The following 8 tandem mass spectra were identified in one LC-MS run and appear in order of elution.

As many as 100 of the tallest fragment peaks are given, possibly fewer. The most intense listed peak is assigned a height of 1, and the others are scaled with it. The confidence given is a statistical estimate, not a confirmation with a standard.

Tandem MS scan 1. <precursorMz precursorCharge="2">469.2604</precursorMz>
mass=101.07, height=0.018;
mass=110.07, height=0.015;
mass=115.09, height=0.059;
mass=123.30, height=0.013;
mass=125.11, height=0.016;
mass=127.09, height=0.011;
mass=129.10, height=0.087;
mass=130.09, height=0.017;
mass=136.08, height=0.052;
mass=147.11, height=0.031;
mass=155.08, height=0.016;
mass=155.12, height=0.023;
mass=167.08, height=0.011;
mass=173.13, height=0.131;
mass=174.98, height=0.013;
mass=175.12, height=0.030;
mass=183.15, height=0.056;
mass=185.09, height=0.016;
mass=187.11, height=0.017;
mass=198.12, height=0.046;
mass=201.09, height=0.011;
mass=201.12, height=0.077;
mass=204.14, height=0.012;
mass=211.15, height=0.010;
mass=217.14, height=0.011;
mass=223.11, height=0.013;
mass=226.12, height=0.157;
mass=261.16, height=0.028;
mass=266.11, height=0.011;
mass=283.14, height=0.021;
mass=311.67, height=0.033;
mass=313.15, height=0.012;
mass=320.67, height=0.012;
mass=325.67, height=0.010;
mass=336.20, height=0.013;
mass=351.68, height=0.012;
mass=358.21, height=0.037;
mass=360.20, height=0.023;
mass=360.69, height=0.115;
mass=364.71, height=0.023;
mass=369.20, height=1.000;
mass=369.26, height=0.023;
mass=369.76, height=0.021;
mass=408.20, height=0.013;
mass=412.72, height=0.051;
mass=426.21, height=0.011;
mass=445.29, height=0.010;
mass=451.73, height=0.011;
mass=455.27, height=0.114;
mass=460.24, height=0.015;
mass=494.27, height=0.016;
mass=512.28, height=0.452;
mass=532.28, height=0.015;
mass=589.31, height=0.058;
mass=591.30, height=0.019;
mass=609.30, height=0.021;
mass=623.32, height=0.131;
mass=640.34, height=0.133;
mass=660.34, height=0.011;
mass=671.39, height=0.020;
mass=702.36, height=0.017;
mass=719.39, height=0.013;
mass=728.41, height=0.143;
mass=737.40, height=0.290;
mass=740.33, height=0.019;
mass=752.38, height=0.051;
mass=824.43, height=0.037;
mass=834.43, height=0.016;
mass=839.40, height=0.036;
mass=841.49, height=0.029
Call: LSPQGPPGGK (secure, 99%)
Marked peaks:
- 101.07: imm. Q
- 127.09: int. GP-CO
- 129.10: y1-H2O+
- 130.09: y1-NH3+
- 147.11: y1+
- 155.08: int. GP
- 167.08: int. SP-H2O
- 173.13: a2+
- 185.09: int. SP
- 187.11: y2-NH3+
- 198.12: int. PQ-CO
- 201.12: b2+
- 204.14: y2+
- 226.12: int. PQ
- 261.16: y3+
- 283.14: int. PQG
- 313.15: int. SPQ
- 320.67: y7++
- 358.21: y4+
- 360.69: y8-NH3++
- 369.20: y8++
- 412.72: y9++
- 455.27: y5+
- 512.28: y6+
- 623.32: y7-NH3+
- 640.34: y7+
- 660.34: b7-NH3+
- 737.40: y8+
- 824.43: y9+

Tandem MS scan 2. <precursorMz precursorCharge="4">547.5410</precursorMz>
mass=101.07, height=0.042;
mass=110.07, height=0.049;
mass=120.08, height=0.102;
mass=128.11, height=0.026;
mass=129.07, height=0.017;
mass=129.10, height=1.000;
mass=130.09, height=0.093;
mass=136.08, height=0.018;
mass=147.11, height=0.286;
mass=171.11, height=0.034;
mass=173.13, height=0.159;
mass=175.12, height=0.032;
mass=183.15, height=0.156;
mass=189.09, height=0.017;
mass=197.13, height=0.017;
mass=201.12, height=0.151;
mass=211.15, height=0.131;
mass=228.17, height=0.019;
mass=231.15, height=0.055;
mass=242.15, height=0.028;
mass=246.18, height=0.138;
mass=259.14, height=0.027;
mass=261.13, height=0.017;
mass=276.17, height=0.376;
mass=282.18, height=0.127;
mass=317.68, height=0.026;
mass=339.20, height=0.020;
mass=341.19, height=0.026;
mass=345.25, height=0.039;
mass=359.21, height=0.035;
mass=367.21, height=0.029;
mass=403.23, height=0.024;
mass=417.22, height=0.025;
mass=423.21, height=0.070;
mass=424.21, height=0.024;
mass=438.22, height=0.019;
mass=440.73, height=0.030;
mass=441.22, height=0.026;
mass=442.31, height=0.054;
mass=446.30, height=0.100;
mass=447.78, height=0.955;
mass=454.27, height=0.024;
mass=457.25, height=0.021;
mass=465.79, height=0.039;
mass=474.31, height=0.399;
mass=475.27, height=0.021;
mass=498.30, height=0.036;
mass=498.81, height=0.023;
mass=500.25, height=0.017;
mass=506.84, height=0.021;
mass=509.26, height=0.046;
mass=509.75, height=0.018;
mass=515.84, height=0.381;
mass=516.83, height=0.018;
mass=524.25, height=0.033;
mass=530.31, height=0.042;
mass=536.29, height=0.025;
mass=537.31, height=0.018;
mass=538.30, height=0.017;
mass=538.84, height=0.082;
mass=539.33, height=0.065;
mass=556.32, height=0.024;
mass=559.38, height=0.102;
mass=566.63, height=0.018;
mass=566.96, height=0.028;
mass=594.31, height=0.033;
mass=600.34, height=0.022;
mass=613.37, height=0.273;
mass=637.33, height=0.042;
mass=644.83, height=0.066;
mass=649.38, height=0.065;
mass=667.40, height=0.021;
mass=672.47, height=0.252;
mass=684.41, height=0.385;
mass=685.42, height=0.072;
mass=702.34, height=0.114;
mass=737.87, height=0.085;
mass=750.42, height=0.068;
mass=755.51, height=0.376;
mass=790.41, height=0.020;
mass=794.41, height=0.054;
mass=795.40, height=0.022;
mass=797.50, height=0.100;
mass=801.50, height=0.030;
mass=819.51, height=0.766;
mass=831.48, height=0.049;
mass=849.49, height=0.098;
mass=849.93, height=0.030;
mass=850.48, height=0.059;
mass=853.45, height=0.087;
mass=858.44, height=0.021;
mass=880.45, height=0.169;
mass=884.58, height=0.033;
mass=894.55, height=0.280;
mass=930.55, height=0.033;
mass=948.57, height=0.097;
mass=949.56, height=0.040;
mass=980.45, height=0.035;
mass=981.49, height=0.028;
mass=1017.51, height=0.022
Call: IGTSIQLADTGIHPGSGVGNHR (probable, 90%)
Marked peaks:
- 101.07: imm. Q
- 110.07: imm. H
- 171.11: b2+
- 175.12: y1+
- 341.19: b4-H2O+
- 440.73: y9++
- 454.27: b5-H2O+
- 500.25: y10-H2O++
- 509.26: y10++
- 594.31: y12++
- 600.34: b6+
- 644.83: y13++
- 702.34: y14++
- 737.87: y15++
- 794.41: y16++
- 849.93: y17-NH3++
- 858.44: y17++
- 880.45: y9+
- 1017.51: y10+
Probably co-isolated: FKM(+15.99)LLTVVK, charge 2, m/z 547.84; its peaks: y1+ 147.11, y2+ 246.18, b2+ 276.17, y3+ 345.25, b3+ 423.21, y4+ 446.30, b4+ 536.29, y5+ 559.38, b5+ 649.38, y6+ 672.47, y7+ 819.51, b8+ 948.57

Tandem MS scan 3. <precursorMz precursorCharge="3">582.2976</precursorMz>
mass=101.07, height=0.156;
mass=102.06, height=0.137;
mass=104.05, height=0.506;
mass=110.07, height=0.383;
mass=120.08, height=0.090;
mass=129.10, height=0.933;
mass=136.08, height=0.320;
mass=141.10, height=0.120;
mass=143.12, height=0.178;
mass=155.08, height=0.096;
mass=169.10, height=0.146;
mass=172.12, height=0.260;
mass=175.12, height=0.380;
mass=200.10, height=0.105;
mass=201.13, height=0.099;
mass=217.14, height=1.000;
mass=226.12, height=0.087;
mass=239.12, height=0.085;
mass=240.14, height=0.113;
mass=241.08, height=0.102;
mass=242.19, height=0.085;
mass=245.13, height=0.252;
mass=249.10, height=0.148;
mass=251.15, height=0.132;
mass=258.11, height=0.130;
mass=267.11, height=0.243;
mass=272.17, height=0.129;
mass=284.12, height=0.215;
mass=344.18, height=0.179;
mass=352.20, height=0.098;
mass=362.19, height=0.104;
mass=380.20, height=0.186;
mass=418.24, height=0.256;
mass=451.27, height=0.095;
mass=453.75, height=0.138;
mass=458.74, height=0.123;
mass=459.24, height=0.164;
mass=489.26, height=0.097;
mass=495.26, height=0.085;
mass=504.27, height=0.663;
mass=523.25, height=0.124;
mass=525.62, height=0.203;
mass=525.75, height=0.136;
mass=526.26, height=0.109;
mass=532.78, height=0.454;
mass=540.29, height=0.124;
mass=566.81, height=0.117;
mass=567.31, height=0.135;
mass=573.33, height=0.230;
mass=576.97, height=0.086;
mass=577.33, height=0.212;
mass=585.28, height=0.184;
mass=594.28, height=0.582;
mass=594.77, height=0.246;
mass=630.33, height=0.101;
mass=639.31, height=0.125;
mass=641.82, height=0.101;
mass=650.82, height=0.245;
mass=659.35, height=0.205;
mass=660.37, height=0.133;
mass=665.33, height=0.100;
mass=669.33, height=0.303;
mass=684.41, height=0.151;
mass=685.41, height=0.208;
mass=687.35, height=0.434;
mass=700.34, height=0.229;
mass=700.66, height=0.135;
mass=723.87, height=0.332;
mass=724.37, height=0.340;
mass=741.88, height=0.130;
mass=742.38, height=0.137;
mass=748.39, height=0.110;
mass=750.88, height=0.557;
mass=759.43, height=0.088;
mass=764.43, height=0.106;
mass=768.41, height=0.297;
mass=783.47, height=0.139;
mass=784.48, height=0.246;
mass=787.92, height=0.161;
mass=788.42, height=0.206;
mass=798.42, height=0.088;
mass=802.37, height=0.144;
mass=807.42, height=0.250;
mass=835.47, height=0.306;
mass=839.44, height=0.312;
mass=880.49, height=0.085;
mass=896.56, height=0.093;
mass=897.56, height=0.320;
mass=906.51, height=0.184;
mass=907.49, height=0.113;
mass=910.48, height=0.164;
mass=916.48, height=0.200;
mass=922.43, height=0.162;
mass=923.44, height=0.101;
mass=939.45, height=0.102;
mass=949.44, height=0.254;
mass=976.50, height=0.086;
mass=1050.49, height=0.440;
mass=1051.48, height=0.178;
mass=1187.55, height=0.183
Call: MLTVIHTFDGPDKDR (secure, 99%)
Marked peaks:
- 104.05: imm. M
- 110.07: imm. H
- 120.08: imm. F
- 175.12: y1+
- 217.14: a2+
- 245.13: b2+
- 344.18: y6++
- 418.24: y3+
- 451.27: int. TVIH
- 525.75: y9++
- 585.28: y10-H2O++
- 594.28: y10++
- 630.33: y5+
- 641.82: y11-H2O++
- 650.82: y11++
- 669.33: y6-H2O+
- 687.35: y6+
- 741.88: y13-H2O++
- 742.38: y13-H2O++ 13C
- 750.88: y13++
- 798.42: y14-H2O++
- 802.37: y7+
- 807.42: y14++
- 949.44: y8+
- 1050.49: y9+
- 1187.55: y10+
Probably co-isolated: TLHPHAFTAVGYIPAGNPAHPR, charge 4, m/z 581.81; its peaks: y2+ 272.17, b3+ 352.20, y5+ 577.33, y7+ 748.39, y9+ 916.48, b9+ 976.50

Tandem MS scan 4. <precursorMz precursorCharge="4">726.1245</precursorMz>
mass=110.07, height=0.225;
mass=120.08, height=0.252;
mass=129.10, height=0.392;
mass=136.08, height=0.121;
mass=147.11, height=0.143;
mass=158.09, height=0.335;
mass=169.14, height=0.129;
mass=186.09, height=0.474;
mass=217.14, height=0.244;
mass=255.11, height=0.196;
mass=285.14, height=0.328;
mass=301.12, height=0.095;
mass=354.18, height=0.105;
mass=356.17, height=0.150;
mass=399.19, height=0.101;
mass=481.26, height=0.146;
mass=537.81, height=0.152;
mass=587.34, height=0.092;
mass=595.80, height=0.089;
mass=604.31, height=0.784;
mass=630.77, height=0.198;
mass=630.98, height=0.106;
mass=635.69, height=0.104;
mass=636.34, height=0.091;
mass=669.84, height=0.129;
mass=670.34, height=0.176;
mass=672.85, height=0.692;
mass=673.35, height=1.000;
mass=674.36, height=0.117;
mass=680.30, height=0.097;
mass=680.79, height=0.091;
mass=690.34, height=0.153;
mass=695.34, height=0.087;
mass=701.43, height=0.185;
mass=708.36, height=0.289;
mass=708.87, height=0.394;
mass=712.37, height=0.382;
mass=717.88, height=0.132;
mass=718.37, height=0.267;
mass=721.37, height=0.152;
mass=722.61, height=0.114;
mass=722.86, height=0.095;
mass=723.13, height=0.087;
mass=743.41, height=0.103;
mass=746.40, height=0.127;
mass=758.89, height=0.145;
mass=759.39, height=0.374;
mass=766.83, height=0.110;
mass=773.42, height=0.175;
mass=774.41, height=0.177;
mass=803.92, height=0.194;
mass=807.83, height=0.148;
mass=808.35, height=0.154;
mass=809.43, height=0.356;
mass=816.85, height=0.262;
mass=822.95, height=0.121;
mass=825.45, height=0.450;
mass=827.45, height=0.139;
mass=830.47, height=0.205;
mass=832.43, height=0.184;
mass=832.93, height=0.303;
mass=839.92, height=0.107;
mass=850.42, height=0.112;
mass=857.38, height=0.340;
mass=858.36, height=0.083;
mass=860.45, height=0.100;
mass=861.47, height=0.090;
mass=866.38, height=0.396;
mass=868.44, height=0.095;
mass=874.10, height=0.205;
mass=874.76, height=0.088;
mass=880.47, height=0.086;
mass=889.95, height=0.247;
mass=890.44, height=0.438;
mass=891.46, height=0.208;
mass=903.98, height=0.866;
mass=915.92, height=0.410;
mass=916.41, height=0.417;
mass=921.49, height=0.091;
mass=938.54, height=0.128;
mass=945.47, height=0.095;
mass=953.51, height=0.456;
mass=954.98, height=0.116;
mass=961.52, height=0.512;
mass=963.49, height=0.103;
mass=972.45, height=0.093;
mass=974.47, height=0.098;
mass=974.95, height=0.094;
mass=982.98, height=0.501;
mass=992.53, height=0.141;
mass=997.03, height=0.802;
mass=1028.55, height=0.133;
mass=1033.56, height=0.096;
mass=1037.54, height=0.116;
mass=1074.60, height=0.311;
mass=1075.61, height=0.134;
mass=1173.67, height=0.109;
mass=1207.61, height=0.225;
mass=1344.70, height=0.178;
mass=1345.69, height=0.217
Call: DGKPVGSALIGQDFTAPGYFHGRPSAAGK (probable, 90%)
Marked peaks:
- 110.07: imm. H
- 120.08: imm. F
- 129.10: y1-H2O+
- 136.08: imm. Y
- 147.11: y1+
- 595.80: y11++
- 672.85: y13++
- 673.35: y13++ 13C
- 695.34: b8-NH3+
- 708.36: y14++
- 712.37: b8+
- 743.41: y8+
- 758.89: y15++
- 825.45: b9+
- 832.43: y16++
- 832.93: y16++ 13C
- 880.47: y9+
- 921.49: b10-NH3+
- 938.54: b10+
- 945.47: y18-NH3++
- 1344.70: y13+

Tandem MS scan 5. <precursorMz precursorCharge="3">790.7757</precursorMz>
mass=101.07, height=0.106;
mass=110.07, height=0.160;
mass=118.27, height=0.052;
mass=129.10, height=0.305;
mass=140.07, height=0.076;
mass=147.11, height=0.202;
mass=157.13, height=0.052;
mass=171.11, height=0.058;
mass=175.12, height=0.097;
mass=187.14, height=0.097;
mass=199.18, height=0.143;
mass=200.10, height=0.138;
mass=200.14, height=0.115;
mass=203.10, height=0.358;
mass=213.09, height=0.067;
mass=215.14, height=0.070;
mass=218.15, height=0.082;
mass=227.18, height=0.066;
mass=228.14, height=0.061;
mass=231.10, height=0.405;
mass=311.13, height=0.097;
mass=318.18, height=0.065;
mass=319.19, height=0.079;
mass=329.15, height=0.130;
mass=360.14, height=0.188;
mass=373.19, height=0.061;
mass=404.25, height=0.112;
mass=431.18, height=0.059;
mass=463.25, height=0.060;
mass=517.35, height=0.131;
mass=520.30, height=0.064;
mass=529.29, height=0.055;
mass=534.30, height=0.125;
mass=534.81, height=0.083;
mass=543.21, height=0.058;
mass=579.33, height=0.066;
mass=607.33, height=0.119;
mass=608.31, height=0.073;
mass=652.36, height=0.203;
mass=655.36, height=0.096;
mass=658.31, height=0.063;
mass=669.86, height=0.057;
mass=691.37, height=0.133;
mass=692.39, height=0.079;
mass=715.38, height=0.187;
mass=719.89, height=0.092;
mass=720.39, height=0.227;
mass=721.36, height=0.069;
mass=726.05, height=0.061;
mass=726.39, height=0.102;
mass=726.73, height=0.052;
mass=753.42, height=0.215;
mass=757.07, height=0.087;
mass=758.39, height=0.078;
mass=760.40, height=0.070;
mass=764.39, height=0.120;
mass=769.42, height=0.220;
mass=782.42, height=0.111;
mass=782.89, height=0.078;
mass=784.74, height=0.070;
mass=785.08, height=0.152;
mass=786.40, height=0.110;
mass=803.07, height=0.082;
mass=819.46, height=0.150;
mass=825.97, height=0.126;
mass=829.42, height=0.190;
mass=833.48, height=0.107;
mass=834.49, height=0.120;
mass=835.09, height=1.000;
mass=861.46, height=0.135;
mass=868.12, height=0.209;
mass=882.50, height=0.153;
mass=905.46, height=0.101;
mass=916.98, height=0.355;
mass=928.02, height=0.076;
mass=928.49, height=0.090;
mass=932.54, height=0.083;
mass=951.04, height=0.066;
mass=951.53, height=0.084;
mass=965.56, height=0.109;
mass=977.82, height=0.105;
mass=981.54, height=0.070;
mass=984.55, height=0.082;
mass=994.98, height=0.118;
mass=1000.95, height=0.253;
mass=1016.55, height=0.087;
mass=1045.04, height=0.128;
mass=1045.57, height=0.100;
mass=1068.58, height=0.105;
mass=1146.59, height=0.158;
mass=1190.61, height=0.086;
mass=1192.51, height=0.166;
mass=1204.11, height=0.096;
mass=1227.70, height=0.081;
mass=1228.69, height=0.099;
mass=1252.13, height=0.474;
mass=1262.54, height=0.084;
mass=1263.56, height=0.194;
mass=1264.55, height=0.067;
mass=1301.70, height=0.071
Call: LLNEHILPHLEELKTADSVAK (secure, 99%)
Marked peaks:
- 110.07: imm. H
- 129.10: y1-H2O+
- 147.11: y1+
- 199.18: a2+
- 200.14: y2-H2O+
- 218.15: y2+
- 227.18: b2+
- 404.25: y4+
- 534.30: b9++
- 579.33: a5+
- 607.33: b5+
- 652.36: y12++
- 655.36: b11++
- 691.37: y7+
- 715.38: y19+++
- 719.89: b12++
- 720.39: b6+
- 760.40: y14-H2O++
- 769.42: y14++
- 785.08: precursor-NH3+++
- 819.46: y8+
- 825.97: y15++
- 833.48: b7+
- 882.50: y16++
- 932.54: y9+
- 951.04: y17++
- 1068.58: b19-NH3++
- 1190.61: y11+

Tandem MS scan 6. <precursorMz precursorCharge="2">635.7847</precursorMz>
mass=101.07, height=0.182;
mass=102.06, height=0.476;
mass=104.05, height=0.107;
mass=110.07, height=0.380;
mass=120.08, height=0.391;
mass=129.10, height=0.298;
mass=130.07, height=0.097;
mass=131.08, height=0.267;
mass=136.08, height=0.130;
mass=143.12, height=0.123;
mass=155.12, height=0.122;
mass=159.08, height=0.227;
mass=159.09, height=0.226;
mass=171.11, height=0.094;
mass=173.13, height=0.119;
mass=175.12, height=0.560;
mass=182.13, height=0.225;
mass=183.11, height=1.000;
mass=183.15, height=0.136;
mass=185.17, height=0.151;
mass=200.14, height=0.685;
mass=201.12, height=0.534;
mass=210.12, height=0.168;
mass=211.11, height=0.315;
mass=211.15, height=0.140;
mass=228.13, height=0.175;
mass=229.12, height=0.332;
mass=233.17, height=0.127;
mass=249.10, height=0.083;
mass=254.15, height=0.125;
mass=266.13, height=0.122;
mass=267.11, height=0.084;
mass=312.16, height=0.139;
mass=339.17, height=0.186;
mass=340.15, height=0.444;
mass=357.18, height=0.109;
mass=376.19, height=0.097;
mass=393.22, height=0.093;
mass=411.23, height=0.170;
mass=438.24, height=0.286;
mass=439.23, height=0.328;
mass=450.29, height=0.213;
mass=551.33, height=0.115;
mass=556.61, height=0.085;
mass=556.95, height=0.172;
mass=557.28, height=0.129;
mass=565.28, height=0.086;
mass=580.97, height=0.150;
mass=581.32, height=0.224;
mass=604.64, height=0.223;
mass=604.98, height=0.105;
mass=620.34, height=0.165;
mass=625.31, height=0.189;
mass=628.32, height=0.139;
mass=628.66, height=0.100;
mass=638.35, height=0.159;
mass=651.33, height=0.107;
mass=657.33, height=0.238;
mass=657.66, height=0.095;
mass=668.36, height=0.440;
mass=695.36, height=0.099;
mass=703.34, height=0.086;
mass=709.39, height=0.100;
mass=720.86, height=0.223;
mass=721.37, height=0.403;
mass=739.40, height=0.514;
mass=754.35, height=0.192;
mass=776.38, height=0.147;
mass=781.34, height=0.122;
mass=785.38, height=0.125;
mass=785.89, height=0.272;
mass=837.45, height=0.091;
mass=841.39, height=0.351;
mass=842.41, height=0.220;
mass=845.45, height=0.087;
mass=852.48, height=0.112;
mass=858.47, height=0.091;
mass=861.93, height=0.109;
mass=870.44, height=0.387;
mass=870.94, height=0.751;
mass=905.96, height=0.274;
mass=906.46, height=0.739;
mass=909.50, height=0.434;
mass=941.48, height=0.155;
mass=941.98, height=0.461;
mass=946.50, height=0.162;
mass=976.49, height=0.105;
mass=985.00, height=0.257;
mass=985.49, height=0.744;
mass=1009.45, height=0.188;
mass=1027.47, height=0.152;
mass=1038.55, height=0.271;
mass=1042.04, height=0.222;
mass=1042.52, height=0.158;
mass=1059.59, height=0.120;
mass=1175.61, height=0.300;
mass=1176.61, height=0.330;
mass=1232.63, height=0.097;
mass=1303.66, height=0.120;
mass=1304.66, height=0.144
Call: ENWSEWTYR (probable, 90%)
Marked peaks:
- 102.06: a1+
- 136.08: imm. Y
- 159.09: imm. W
- 175.12: y1+
- 439.23: y3+
- 625.31: y4+
- 754.35: y5+
- 841.39: y6+
- 1009.45: y7-H2O+
- 1027.47: y7+
Probably co-isolated: QVEVLSAAGLEHQHEGLASMFKR, charge 4, m/z 635.08; its peaks: b2+ 228.13, b3+ 357.18, y3+ 450.29, y5+ 668.36, y6+ 739.40, y7+ 852.48, y8+ 909.50, y9+ 1038.55, y10+ 1175.61, y11+ 1303.66

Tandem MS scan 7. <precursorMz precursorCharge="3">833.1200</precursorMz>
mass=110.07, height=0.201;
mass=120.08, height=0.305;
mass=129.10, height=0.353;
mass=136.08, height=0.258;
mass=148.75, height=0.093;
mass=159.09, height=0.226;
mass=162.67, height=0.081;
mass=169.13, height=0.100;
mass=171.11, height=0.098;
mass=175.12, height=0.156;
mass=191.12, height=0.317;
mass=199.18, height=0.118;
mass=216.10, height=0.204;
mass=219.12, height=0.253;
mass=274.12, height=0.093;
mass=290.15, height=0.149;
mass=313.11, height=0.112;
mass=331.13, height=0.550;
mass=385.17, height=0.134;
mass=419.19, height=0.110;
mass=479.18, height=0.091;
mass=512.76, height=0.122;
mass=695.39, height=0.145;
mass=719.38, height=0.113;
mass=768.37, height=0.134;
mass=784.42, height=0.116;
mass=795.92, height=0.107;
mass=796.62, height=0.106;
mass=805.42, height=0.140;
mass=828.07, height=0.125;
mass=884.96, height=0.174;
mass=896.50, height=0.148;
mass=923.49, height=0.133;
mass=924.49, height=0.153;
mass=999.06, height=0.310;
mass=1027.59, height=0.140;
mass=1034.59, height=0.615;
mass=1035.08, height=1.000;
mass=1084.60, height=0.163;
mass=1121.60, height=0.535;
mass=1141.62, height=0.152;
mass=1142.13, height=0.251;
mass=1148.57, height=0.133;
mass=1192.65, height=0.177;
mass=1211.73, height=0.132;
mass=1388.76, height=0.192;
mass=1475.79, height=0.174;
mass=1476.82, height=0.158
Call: AFAEYDVLLSPVAPTPAFKFGEK (probable, 90%)
Marked peaks:
- 120.08: imm. F
- 129.10: y1-H2O+
- 136.08: imm. Y
- 191.12: a2+
- 219.12: b2+
- 290.15: b3+
- 419.19: b4+
- 923.49: y8+
- 924.49: y8+ 13C
- 1121.60: y10+
- 1192.65: y11+
- 1388.76: y13+
- 1475.79: y14+

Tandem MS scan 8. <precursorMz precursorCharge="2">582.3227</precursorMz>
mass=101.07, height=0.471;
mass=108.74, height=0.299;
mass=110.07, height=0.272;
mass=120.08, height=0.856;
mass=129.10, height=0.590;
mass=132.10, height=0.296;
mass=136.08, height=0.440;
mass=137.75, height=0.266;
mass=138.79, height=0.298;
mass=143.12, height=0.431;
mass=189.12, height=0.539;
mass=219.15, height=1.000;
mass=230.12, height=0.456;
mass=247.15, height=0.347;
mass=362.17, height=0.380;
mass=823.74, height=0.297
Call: FVDALSLTQGL (probable, 90%)
Marked peaks:
- 101.07: imm. Q
- 120.08: imm. F
- 132.10: y1+
- 189.12: y2+
- 219.15: a2+
- 247.15: b2+
- 362.17: b3+

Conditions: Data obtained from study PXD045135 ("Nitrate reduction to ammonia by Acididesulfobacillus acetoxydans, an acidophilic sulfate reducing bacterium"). Organism of origin: Acididesulfobacillus acetoxydans. Sample details: strain: DSM 29876; material: cells; medium: anoxic basal medium with glycerol and yeast extract; time: mid-exponential phase; treatment: nitrate as electron acceptor (20 mM nitrate). The proteins underwent trypsin digestion. Precursors were fragmented using HCD; instrument: Orbitrap Exploris 480.